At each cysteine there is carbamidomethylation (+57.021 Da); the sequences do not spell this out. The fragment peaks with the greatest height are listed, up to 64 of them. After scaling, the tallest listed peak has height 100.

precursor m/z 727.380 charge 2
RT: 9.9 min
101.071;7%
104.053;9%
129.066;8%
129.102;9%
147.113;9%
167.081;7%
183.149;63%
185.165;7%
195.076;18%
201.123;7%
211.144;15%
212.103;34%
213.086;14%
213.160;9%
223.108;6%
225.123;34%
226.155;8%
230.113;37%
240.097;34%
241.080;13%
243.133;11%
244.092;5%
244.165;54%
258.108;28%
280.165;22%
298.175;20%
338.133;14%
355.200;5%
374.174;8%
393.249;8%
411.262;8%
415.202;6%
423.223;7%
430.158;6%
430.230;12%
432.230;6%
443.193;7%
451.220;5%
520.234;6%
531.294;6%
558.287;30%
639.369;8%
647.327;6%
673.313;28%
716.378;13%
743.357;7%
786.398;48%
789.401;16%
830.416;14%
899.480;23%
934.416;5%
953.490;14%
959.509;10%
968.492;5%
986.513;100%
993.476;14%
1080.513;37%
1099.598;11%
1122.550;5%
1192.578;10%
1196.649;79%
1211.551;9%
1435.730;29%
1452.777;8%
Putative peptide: QEPISIIDQGEPK [0.99]
Modifications: none
Monoisotopic mass: 1452.7460 Da
Explained intensity: 64%
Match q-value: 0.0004
Order taken from the database: Q1-E2, G10-E11
Peak annotations: 101.071 is a1, 129.102 is y1-18, 147.113 is y1, 183.149 is internal PI-28, 201.123 is internal IS, 211.144 is internal PI, 226.155 is y2-18, 230.113 is a2, 240.097 is b2-18, 241.080 is b2-17, 244.092 is internal DQ, 244.165 is y2, 258.108 is b2, 280.165 is internal PIS-18, 298.175 is internal PIS, 338.133 is b3-17, 355.200 is y3-18, 411.262 is internal PISI, 430.158 is internal DQGE, 430.230 is y4, 451.220 is b4-17, 558.287 is y5, 639.369 is internal PISIID, 673.313 is y6, 786.398 is y7, 899.480 is y8, 986.513 is y9, 1099.598 is y10, 1192.578 is b11-18, 1196.649 is y11

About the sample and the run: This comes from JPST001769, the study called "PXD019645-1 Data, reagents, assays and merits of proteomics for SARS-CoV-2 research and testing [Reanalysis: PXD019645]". The peptides result from digestion with trypsin. The instrument used was Orbitrap Fusion Lumos.